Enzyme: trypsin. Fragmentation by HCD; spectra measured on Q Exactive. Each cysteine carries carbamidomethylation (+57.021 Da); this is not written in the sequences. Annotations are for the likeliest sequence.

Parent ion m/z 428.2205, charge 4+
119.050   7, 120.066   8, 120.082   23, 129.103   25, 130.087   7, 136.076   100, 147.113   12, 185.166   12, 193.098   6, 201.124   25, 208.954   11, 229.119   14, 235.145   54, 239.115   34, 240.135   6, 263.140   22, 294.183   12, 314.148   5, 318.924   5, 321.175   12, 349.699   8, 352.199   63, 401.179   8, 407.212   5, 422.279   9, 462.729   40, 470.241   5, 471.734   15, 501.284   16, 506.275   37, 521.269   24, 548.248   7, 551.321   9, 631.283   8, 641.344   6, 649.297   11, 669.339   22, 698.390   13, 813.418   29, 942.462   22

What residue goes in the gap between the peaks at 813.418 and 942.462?
Delta = 129.044; match: glutamate (E) (residue mass 129.043).

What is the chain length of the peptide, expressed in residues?
Residues: 14.

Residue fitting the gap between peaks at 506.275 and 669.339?
Between the peaks lies a gap of 163.064, matching tyrosine (Y), for which the residue mass is 163.063.

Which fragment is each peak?
147.11 -> y1 | 294.18 -> y2 | 422.28 -> y3 | 551.32 -> y4 | 698.39 -> y5 | 349.70 -> y5^2 | 813.42 -> y6 | 407.21 -> y6^2 | 942.46 -> y7 | 471.73 -> y7^2 | 521.27 -> y8^2 | 239.12 -> b2 | 352.20 -> b3 | 506.28 -> b5 | 669.34 -> b6 | 129.10 -> y1-H2O | 130.09 -> y1-NH3 | 462.73 -> y7-H2O^2 | 641.34 -> a6 | 201.12 -> int VE-CO | 229.12 -> int VE | 235.15 -> int YV-CO | 263.14 -> int YV | 120.08 -> F immonium | 136.08 -> Y immonium

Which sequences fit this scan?
THLPGYVEDFEKFK
P(correct): 0.99
Close rivals: none in contention

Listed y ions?
y1, y2, y3, y4, y5, y6, y7 and y8.

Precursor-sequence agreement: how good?
The theoretical value, m/z 428.2188, yields a relative error of +4.0 ppm.